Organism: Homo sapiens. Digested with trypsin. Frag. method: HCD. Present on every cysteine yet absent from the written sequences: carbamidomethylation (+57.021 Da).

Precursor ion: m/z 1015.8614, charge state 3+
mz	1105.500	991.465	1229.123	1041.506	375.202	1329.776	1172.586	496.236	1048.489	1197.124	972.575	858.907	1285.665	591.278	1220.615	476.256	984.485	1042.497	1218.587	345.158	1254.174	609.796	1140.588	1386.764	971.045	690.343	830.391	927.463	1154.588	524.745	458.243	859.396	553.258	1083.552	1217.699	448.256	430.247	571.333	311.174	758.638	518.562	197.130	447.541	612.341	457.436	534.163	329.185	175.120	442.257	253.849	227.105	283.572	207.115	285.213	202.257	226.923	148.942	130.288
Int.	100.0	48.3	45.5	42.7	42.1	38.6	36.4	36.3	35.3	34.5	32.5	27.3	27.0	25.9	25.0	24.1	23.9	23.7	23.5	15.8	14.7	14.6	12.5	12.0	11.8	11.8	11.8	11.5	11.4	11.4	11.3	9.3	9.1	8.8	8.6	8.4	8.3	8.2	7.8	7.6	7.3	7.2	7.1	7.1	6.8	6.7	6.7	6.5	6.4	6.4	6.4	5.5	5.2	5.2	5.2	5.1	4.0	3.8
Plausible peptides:
1. AGISFIINRPFLGPESQLGGPGM[Oxidation]VTDAER (prob. 99%)
Chemical formula: C134H213N37O42S
Theoretical neutral mass: 3044.5390 Da
Mass error: +7.7 ppm
Intensity explained: 81%
Observed mass: 3044.562 Da
Stretches of unproven order: A1-S4, N8-R9, P10-L12, P14-Q17, P21-M23, T25-D26, A27-E28
Peaks accounted for:
y1 175.120
y3 375.202
y5 591.278
y6 690.343
y9 991.465
y9(2+) 496.236
y10 1048.489
y10(2+) 524.745
y11 1105.500
y11(2+) 553.258
y12 1218.587
y12(2+) 609.796
y16(2+) 830.391
y17(2+) 858.907
y22(2+) 1172.586
y23(2+) 1229.123
y24(2+) 1285.665
b4 329.185
b5 476.256
b9 972.575
b12 1329.776
b18(2+) 971.045
y9-64 927.463
y10-64 984.485
y11-64 1041.506
y12-64 1154.588
y22-64(2+) 1140.588
y23-64(2+) 1197.124
y23-17(2+) 1220.615
b4-18 311.174
b5-18 458.243
b6-18 571.333
a5 448.256
PE internal 227.105